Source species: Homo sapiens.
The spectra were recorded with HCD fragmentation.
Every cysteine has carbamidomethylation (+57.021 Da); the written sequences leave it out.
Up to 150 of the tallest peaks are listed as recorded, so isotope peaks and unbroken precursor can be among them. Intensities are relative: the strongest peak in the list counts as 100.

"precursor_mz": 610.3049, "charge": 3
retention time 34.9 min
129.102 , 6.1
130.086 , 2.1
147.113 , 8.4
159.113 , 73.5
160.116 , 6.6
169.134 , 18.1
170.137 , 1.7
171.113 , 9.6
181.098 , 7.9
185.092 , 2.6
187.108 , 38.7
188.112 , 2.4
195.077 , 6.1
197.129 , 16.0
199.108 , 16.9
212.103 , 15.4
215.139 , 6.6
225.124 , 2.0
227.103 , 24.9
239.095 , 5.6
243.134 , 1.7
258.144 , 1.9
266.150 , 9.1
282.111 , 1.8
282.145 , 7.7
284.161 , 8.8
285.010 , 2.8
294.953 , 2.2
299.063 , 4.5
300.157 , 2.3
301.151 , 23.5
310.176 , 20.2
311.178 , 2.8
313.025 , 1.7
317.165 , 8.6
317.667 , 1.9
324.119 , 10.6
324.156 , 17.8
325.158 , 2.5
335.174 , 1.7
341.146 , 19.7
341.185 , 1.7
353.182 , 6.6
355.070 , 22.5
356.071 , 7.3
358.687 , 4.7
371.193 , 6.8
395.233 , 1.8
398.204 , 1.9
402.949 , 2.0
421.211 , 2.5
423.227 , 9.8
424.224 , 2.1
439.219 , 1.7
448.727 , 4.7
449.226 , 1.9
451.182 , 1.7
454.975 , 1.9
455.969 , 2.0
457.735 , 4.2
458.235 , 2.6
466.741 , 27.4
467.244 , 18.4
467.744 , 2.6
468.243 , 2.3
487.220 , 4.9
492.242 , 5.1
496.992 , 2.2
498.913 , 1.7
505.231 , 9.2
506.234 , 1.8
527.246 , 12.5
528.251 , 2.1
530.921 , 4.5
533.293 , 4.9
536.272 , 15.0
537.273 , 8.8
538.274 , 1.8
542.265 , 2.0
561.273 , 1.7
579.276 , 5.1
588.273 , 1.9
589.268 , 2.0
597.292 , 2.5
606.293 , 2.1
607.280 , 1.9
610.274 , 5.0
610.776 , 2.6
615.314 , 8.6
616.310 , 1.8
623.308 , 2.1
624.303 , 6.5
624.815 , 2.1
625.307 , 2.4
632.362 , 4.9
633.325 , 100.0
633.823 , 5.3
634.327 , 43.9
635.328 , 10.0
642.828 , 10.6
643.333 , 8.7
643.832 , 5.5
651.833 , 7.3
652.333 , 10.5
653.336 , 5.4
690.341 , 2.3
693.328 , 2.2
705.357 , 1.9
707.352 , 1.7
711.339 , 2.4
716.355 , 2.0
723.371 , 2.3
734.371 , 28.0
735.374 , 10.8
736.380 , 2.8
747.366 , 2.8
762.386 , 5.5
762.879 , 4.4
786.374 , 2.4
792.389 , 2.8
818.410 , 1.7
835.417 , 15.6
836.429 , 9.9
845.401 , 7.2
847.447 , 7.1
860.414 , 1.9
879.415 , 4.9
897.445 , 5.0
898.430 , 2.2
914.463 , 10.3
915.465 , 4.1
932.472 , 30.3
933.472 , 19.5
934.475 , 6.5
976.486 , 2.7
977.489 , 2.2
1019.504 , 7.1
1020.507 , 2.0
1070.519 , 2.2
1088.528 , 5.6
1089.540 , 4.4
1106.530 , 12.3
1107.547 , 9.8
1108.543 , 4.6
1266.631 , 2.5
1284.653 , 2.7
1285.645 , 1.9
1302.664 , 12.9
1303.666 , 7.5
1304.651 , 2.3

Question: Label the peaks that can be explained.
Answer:
y1: 147.113
y2: 310.176
y3: 439.219
y4: 536.272
y5: 633.325
y5++: 317.165
y6: 734.371
y7: 835.417
y8: 932.472
y8++: 466.741
y9: 1019.504
y10: 1106.530
y12: 1302.664
y12++: 651.833
y13++: 716.355
b2: 187.108
b3: 301.151
b4: 398.204
b5: 527.246
b6: 624.303
b7: 723.371
y1-H2O: 129.102
y1-NH3: 130.086
y3-H2O: 421.211
y5-H2O: 615.314
y6-H2O++: 358.687
y8-H2O: 914.463
y8-H2O++: 457.735
y10-H2O: 1088.528
y12-H2O: 1284.653
y12-H2O++: 642.828
y13-H2O++: 707.352
b6-H2O: 606.293
b6-NH3: 607.280
b7-H2O: 705.357
b8-H2O: 792.389
b9-H2O: 879.415
a2: 159.113
int(PV-CO): 169.134
int(PT-CO): 171.113
int(PT-H2O): 181.098
int(SP): 185.092
int(PV): 197.129
int(PT): 199.108
int(NP): 212.103
int(PE): 227.103
int(PVS-H2O): 266.150
int(PTT-H2O): 282.145
int(PVS): 284.161
int(PTT): 300.157
int(PEP): 324.156
int(NPE): 341.146
int(PVSS): 371.193
int(PEPV): 423.227
int(PVSSP): 468.243
int(PPEY): 487.220
int(PEPVSS): 597.292
int(PTTPPE): 623.308
a2 isotope: 160.116
int(PV-CO) isotope: 170.137
b2 isotope: 188.112
y2 isotope: 311.178
y5++ isotope: 317.667
int(PEP) isotope: 325.158
y8-H2O++ isotope: 458.235
y8++ isotope: 467.244
y8++ 2nd isotope: 467.744
b5 isotope: 528.251
y4 isotope: 537.273
y4 2nd isotope: 538.274
b6 isotope: 625.307
y5 isotope: 634.327
y5 2nd isotope: 635.328
y12-H2O++ isotope: 643.333
y12-H2O++ 2nd isotope: 643.832
y12++ isotope: 652.333
y6 isotope: 735.374
y6 2nd isotope: 736.380
y8-H2O isotope: 915.465
y8 isotope: 933.472
y8 2nd isotope: 934.475
y9 isotope: 1020.507
y10-H2O isotope: 1089.540
y12-H2O isotope: 1285.645
y12 isotope: 1303.666

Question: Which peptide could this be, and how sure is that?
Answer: {"SVNPEPVSSPTTPPEYK": "secure"}

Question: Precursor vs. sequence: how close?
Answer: From the calculated m/z, 610.3036, an error of +2.1 ppm follows.

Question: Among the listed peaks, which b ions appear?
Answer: b2, b3, b4, b5, b6 and b7.